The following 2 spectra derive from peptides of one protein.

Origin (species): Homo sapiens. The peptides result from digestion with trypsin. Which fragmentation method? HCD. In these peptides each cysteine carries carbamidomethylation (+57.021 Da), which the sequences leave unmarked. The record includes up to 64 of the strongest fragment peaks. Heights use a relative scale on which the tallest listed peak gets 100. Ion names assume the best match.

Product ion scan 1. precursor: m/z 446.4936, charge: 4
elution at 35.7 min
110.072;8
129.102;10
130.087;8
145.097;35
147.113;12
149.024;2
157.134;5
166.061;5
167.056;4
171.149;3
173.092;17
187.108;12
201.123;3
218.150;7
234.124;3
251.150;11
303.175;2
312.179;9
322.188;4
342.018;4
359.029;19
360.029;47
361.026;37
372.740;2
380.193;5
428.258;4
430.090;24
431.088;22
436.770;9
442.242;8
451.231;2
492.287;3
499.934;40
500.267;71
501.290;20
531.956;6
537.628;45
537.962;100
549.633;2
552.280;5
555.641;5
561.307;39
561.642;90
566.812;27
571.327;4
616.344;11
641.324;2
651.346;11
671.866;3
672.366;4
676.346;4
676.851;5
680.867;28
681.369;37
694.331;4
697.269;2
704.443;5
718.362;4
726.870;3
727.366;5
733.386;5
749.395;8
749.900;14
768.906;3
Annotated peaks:
500.267 → y13³⁺ M+1
537.628 → y14³⁺
499.934 → y13³⁺
561.307 → y15³⁺
681.369 → y12²⁺ M+1
145.097 → a2
680.867 → y12²⁺
566.812 → y10²⁺
501.290 → y9²⁺
173.092 → b2
749.900 → y13²⁺ M+1
147.113 → y1
651.346 → b6
616.344 → y11²⁺
129.102 → y1-H2O
436.770 → y8²⁺
749.395 → y13²⁺
130.087 → y1-NH3
442.242 → prec-NH3⁴⁺
110.072 → immonium H
218.150 → y2
552.280 → b5
727.366 → b13²⁺ M+1
380.193 → int IHE
676.851 → b12²⁺ M+1
672.366 → y12-H2O²⁺ M+1
718.362 → b13-NH3²⁺
676.346 → b12²⁺
322.188 → int AIH
428.258 → y8-NH3²⁺
671.866 → y12-H2O²⁺
201.123 → y2-NH3
492.287 → y9-H2O²⁺
726.870 → b13²⁺
372.740 → y7²⁺
451.231 → b12³⁺
ID: TAIHEVMEQGRVTIAK
Assignment confidence: almost certain
Also possible: none

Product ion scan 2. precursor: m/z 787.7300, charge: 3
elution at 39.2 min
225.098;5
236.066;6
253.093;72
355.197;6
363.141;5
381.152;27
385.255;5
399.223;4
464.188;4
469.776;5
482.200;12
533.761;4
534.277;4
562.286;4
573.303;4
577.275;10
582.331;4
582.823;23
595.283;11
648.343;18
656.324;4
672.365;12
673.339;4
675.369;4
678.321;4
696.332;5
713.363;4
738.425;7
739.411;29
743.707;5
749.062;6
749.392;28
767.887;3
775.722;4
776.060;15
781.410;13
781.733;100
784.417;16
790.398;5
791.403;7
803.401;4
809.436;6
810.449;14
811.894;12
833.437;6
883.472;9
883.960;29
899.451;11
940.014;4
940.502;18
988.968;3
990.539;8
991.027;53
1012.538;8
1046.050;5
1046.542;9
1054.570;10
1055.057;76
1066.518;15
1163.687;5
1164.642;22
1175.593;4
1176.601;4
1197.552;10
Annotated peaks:
781.733 → prec-H2O³⁺
1055.057 → y19²⁺
253.093 → b2
991.027 → y18²⁺
883.960 → y16²⁺
739.411 → y7
749.392 → y20³⁺
381.152 → b3
582.823 → y11²⁺
1164.642 → y11
648.343 → y12²⁺
940.502 → y17²⁺
1066.518 → b9
810.449 → y8
811.894 → b14²⁺
482.200 → b4
595.283 → b5
577.275 → b5-H2O
1197.552 → b10
1046.542 → y19-NH3²⁺
791.403 → b7-H2O
355.197 → int PEK
833.437 → y15²⁺
696.332 → b6
469.776 → y9²⁺
1046.050 → y19-H2O²⁺
363.141 → b3-H2O
385.255 → y3
225.098 → a2
464.188 → b4-H2O
678.321 → b6-H2O
533.761 → b9²⁺
767.887 → y14-H2O²⁺
988.968 → b18²⁺
ID: DHQTITIQEMPEKAPAGQ(deam)LPR
Assignment confidence: highly likely
Also possible: none

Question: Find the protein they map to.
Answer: DNA replication licensing factor MCM3 (MCM3, P25205).

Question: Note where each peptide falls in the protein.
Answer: DHQTITIQEMPEKAPAGQLPR (195-215), TAIHEVMEQGRVTIAK (420-435).

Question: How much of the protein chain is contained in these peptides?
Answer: They cover 5% of the protein, 37 of its 808 residues.